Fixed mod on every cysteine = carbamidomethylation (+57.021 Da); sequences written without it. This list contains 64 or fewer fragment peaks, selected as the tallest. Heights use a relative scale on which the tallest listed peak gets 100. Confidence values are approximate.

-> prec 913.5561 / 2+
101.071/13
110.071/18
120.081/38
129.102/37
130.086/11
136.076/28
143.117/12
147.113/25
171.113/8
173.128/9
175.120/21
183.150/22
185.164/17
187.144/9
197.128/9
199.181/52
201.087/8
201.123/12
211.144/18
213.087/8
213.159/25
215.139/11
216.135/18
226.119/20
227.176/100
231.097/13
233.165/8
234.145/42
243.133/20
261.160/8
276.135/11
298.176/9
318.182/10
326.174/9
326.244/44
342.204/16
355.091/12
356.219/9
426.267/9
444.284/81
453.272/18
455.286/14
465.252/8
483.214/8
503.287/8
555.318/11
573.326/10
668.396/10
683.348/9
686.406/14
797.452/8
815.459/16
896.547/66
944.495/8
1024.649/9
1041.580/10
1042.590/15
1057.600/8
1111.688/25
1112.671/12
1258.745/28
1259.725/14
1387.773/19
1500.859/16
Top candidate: LLVLEFSKPILEPLSK
Assignment confidence: near certain
Not ruled out: none in contention
Error: +0.6 ppm
Observed mass: 1825.098 Da
Residues the ladder does not order: P9-I10, P13-L14
Fragment matches:
101.071/13 unassigned
110.071/18 unassigned
120.081/38 immonium F
129.102/37 y1-H2O
130.086/11 y1-NH3
136.076/28 unassigned
143.117/12 unassigned
147.113/25 y1
171.113/8 unassigned
173.128/9 internal LS-CO
175.120/21 unassigned
183.150/22 internal PI-CO
185.164/17 internal LV-CO
187.144/9 unassigned
197.128/9 unassigned
199.181/52 a2
201.087/8 unassigned
201.123/12 internal LS
211.144/18 internal PI
213.087/8 unassigned
213.159/25 internal LV
215.139/11 internal LE-CO
216.135/18 y2-H2O
226.119/20 unassigned
227.176/100 b2
231.097/13 unassigned
233.165/8 unassigned
234.145/42 y2
243.133/20 internal LE
261.160/8 unassigned
276.135/11 unassigned
298.176/9 internal PLS
318.182/10 unassigned
326.174/9 unassigned
326.244/44 b3
342.204/16 internal VLE
355.091/12 unassigned
356.219/9 internal ILE
426.267/9 y4-H2O
444.284/81 y4
453.272/18 internal PILE
455.286/14 internal LVLE
465.252/8 unassigned
483.214/8 unassigned
503.287/8 unassigned
555.318/11 y5-H2O
573.326/10 y5
668.396/10 y6-H2O
683.348/9 unassigned
686.406/14 y6
797.452/8 unassigned
815.459/16 unassigned
896.547/66 y8
944.495/8 unassigned
1024.649/9 y9
1041.580/10 unassigned
1042.590/15 unassigned
1057.600/8 unassigned
1111.688/25 y10
1112.671/12 unassigned
1258.745/28 y11
1259.725/14 unassigned
1387.773/19 y12
1500.859/16 y13

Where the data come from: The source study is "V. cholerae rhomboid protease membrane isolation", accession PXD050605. The analysed material came from Vibrio cholerae O1 biovar El Tor str. N16961. The sample: strain: N16961; material: membrane fraction; fraction: gel band 10. Proteolysis: trypsin. The instrument in this experiment was Orbitrap Fusion Lumos.